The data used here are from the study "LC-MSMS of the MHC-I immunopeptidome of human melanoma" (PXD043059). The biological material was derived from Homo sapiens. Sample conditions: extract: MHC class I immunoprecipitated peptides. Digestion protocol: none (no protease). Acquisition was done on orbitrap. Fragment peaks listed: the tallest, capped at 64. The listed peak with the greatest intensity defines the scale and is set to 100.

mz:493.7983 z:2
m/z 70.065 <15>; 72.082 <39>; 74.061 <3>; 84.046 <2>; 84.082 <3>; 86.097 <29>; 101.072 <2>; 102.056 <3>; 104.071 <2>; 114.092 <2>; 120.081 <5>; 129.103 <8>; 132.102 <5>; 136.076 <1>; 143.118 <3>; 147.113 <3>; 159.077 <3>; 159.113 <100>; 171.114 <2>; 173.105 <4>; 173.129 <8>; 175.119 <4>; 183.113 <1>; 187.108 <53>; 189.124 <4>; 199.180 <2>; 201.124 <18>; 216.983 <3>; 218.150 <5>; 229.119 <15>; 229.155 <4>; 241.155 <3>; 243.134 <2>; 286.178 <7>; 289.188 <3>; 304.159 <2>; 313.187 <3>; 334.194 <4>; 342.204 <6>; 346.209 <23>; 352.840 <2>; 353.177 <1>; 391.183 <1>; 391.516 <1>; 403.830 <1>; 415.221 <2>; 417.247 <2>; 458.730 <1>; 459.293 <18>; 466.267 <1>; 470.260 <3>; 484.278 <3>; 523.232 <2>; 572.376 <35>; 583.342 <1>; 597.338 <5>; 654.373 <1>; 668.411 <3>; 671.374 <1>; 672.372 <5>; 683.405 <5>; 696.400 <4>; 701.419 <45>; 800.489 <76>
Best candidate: SVVELIGAAK
Est. probability: 99%
PTMs: none | Chemical formula: C44H79N11O14 | Calculated monoisotopic mass: 985.5808 Da | Matched intensity: 81% | Bonds covered: 8 of 9 | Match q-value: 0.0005 | Measured neutral mass: 985.582 Da
Peak labels:
147.113 y1
218.150 y2
289.188 y3
346.209 y4
459.293 y5
572.376 y6
701.419 y7
800.489 y8
187.108 b2
286.178 b3
415.221 b4
129.103 y1-18
201.124 y2-17
683.405 y7-18
159.113 a2
143.118 int(IG-28)
171.114 int(IG)
229.119 int(VE)
243.134 int(EL)
313.187 int(IGAA)
342.204 int(VEL)
72.082 Imm-V
84.046 Imm-E-18
84.082 Imm-K-17
86.097 Imm-L/I
102.056 Imm-E